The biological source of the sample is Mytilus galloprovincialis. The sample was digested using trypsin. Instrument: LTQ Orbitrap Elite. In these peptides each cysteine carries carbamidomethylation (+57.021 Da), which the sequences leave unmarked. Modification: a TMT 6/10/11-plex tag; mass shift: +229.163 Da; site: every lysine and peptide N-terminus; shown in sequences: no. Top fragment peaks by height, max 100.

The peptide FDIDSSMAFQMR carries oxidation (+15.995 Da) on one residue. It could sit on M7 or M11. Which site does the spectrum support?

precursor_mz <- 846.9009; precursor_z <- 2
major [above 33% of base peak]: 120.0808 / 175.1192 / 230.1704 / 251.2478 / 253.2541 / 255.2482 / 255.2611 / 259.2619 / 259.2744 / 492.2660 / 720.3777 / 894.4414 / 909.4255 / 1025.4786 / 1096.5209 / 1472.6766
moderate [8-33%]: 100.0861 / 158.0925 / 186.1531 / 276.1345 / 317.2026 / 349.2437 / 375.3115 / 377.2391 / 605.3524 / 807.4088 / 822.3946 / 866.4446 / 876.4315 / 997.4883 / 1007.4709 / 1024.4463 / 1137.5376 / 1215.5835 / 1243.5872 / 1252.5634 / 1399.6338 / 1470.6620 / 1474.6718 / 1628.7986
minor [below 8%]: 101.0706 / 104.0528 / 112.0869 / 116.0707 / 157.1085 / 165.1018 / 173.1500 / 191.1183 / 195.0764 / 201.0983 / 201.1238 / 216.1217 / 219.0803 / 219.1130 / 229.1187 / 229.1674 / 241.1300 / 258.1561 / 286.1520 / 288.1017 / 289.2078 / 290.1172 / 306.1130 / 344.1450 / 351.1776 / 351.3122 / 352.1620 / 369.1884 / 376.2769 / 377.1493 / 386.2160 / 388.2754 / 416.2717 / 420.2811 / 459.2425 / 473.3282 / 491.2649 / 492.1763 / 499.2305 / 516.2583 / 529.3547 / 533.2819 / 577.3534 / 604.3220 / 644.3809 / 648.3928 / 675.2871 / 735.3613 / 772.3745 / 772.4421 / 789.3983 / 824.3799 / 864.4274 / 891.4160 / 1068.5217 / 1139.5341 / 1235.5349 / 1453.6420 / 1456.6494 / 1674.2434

ion(s): b7 at 1025.4786, b8 at 1096.5209 and b9 at 1243.5872 | fits: M11 | does not fit: M7. It is on M11, making the peptide FDIDSSMAFQM(+15.99)R.

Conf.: 99%
Labelled peaks:
- 230.17: intact tag
- 492.27: b2
- 909.43: y8-CH4SO
- 894.44: b6
- 720.38: b4
- 175.12: y1
- 1025.48: b7
- 1096.52: b8
- 120.08: imm. F
- 1137.54: y10-CH4SO
- 349.24: a1
- 807.41: b5
- 377.24: b1
- 876.43: b6-H2O
- 866.44: a6
- 158.09: y1-NH3
- 1252.56: y11-CH4SO
- 605.35: b3
- 997.49: a7
- 1007.47: b7-H2O
- 1243.59: b9
- 822.39: y7-CH4SO
- 1024.45: y9-CH4SO
- 377.15: int SSMA
- 533.28: y4-CH4SO
- 577.35: a3
- 258.16: y2-CH4SO
- 112.09: imm. R-NH3
- 104.05: imm. M
- 1068.52: a8
- 604.32: y5-CH4SO
- 101.07: imm. Q
- 735.36: y6-CH4SO
- 789.40: b5-H2O
- 386.22: y3-CH4SO
- 306.11: int SSM
- 344.15: int DID
- 157.11: y1-H2O
- 290.12: int SMA
- 288.10: int SSM-H2O